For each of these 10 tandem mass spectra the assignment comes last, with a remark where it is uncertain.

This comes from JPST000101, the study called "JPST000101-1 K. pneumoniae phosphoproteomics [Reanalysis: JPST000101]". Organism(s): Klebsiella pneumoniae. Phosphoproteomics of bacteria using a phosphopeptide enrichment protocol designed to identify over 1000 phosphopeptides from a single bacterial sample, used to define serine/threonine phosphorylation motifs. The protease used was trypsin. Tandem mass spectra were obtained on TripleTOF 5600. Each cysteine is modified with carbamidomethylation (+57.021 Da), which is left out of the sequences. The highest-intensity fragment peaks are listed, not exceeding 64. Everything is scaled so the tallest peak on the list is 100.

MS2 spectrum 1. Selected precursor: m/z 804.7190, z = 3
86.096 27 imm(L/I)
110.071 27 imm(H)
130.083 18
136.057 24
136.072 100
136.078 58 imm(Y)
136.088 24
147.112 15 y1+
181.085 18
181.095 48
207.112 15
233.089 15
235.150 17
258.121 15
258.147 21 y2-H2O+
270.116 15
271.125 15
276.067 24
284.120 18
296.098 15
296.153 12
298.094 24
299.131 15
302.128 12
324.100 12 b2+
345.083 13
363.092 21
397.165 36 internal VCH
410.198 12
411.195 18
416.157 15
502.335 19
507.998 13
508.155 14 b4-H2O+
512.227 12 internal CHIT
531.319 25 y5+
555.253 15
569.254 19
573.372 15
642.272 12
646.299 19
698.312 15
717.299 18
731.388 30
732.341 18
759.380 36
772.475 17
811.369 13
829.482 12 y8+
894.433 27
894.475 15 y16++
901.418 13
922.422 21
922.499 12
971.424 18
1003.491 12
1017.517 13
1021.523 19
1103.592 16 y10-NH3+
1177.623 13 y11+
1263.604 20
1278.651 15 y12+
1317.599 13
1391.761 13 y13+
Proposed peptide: YCDSVVCHITGYQGIQAAIEK [0.85]; alternatively REWSSLYVQCSDEQAATLLR [0.10]
More than one peptide fits the precursor and some of the fragments.
Elemental formula: C104H162N28O34S2; Calculated monoisotopic mass: 2411.1250 Da; Precursor mass error: +4.2 ppm; Backbone bonds with an ion: 8 of 20; Order taken from the database: Y1-C2, D3-V5, V6-H8, G11-Q13, G14-Q16, A17-E20

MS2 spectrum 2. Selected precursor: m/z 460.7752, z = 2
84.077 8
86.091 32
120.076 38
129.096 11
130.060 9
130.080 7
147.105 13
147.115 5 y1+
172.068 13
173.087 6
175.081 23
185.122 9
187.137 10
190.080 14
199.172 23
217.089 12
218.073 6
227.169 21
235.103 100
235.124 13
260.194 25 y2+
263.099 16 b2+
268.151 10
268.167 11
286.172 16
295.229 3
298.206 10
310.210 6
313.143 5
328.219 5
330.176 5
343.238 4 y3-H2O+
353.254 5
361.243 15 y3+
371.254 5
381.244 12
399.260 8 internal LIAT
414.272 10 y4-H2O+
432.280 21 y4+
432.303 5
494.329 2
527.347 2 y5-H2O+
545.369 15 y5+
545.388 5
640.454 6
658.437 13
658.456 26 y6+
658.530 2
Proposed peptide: DFLIATLK [0.99]
Elemental formula: C44H73N9O12; Calculated monoisotopic mass: 919.5379 Da; Precursor mass error: -2.2 ppm; Backbone bonds with an ion: 6 of 7; Order taken from the database: D1-F2

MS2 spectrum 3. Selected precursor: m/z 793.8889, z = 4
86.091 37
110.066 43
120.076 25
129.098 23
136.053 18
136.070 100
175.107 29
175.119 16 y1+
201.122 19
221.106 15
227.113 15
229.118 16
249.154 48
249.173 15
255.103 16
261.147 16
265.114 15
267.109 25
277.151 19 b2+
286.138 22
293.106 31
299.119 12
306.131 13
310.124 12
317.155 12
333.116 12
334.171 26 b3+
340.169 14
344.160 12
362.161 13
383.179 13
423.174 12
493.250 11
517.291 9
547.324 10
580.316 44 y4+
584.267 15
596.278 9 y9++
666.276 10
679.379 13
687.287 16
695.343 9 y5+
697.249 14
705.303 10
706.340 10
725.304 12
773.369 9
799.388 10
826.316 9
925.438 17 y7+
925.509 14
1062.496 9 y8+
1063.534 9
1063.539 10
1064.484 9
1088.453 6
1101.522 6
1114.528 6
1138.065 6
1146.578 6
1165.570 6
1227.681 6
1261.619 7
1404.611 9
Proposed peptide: YLGVLLYDADRIEEAASTEHETDLYER selected as M+1 [0.90]
Elemental formula: C139H211N35O50; Calculated monoisotopic mass: 3170.5044 Da; Backbone bonds with an ion: 8 of 26; Order taken from the database: Y1-L2, V4-T18, E21-T22, L24-E26

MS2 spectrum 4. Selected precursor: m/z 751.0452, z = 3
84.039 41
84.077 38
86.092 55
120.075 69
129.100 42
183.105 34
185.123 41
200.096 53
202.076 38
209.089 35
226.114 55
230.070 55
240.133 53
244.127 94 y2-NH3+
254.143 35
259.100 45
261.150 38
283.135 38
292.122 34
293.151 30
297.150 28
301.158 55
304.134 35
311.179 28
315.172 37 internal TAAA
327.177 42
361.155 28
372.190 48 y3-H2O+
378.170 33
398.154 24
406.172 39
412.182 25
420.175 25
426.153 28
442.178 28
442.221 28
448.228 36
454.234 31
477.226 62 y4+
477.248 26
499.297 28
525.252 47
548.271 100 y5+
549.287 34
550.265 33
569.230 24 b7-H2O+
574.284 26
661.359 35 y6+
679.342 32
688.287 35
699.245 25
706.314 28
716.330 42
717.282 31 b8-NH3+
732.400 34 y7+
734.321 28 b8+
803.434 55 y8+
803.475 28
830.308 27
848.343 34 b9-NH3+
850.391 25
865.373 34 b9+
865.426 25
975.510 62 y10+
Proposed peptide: N[+0.9840]GGVNSGFMIAQVTAAALASENK [0.65]; alternatively NGGVN[+0.9840]SGFMIAQVTAAALASENK [0.15]
The fragments leave the site open.

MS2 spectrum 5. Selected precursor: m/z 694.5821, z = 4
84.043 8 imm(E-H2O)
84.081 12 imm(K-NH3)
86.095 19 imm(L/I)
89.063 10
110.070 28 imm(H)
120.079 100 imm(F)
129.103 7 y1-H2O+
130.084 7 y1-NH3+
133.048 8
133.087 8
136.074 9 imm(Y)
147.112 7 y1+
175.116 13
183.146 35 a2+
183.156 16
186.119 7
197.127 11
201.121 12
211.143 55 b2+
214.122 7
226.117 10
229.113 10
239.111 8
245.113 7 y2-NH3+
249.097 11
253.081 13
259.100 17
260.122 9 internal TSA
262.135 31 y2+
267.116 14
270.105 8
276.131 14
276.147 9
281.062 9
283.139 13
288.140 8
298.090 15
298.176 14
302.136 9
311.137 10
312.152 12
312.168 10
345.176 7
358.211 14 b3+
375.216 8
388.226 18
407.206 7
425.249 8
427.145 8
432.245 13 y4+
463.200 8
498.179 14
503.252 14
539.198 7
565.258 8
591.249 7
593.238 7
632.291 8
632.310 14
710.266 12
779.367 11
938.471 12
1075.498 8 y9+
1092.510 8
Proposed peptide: PIFYTSADSVFQIACHEETFGLDK [0.85]
Elemental formula: C126H183N29O40S; Calculated monoisotopic mass: 2774.2898 Da; Precursor mass error: +3.4 ppm; Backbone bonds with an ion: 6 of 23; Order taken from the database: P1-I2, Y4-C15, H16-F20, G21-L22

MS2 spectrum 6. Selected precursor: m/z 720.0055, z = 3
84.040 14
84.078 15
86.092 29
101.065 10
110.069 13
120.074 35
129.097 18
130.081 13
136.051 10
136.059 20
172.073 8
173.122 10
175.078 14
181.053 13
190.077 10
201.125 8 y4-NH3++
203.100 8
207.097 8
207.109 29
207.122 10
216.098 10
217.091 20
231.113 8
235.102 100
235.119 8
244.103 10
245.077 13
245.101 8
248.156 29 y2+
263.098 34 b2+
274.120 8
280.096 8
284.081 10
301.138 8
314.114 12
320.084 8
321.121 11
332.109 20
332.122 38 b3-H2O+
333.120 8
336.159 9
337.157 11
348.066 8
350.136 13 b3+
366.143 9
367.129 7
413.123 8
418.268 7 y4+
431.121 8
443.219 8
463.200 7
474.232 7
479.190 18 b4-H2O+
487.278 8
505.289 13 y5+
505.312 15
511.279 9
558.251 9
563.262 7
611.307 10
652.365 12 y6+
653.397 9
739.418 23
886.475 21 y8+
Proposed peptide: DFSFISQQN[+0.9840]GM[+15.9949]FSFSGLTK [0.65]; alternatively DFSFISQQNGM[+15.9949]FSFSGLTK selected as M+1 [0.15]
Deamidation and a 13C precursor both add about 1 Da.

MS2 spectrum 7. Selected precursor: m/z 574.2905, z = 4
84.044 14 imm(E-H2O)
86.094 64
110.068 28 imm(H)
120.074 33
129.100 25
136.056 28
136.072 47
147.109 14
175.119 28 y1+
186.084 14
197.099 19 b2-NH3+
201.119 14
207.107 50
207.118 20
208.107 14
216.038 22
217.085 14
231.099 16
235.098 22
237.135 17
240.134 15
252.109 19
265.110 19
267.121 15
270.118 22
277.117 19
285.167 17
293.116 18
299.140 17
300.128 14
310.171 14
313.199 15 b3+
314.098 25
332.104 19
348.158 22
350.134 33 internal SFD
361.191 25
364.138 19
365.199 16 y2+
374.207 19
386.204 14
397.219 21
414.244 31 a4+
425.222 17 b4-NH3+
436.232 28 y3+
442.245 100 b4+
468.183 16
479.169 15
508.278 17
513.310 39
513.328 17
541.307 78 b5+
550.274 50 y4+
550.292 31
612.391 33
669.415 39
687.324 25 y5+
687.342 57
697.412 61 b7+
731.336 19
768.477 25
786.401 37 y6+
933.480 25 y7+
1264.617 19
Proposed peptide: RGVEVVGVSFDSEFVHNAW[+3.9949]R [0.90]
Elemental formula: C102H152N30O31; Calculated monoisotopic mass: 2293.1240 Da; Precursor mass error: +3.9 ppm; Backbone bonds with an ion: 11 of 19; Order taken from the database: R1-V3, V6-G7, V8-E13

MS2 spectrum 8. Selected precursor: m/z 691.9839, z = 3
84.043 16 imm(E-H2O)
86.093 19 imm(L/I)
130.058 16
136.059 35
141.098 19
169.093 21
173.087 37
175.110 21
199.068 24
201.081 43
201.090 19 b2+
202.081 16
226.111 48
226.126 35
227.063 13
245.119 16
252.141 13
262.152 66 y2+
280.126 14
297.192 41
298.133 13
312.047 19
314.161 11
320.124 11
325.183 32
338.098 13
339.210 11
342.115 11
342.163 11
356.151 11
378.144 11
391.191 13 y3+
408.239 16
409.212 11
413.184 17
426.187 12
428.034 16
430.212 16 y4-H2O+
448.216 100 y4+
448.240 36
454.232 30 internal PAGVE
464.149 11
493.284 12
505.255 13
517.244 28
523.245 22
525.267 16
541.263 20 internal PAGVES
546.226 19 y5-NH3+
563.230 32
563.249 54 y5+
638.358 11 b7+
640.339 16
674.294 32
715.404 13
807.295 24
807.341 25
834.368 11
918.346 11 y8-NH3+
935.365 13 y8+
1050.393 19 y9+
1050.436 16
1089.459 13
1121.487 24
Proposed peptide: AELPAGVESVADQDEN[+0.9840]GESR [0.90]
Elemental formula: C83H132N24O38; Calculated monoisotopic mass: 2072.9134 Da; Precursor mass error: +7.9 ppm; Backbone bonds with an ion: 8 of 19; Order taken from the database: A1-E2, L3-V7, E8-A11, Q13-E15, S19-R20

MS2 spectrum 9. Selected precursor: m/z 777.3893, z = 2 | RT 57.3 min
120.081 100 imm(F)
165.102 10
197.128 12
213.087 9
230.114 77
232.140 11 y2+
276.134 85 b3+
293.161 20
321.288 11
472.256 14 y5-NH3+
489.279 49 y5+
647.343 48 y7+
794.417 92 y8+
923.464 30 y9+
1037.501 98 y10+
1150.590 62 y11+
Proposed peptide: AGFQLNEFSASGLGR [0.99]
Elemental formula: C68H104N20O22; Calculated monoisotopic mass: 1552.7634 Da; Precursor mass error: +0.4 ppm; Backbone bonds with an ion: 8 of 14; Order taken from the database: A1-F3, S9-A10, S11-L13, G14-R15

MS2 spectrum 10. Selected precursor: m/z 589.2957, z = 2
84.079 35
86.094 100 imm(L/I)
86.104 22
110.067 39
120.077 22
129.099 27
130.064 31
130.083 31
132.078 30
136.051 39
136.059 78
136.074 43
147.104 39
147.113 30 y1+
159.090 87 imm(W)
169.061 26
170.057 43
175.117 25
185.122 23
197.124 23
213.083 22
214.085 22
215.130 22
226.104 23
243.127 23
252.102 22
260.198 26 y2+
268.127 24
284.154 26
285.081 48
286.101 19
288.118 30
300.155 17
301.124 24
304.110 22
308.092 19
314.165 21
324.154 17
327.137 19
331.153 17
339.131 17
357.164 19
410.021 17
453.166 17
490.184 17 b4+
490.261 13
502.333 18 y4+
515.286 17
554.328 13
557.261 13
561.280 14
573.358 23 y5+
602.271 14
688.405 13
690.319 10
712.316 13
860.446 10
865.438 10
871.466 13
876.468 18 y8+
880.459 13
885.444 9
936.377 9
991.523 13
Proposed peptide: WDSTDALELK [0.80]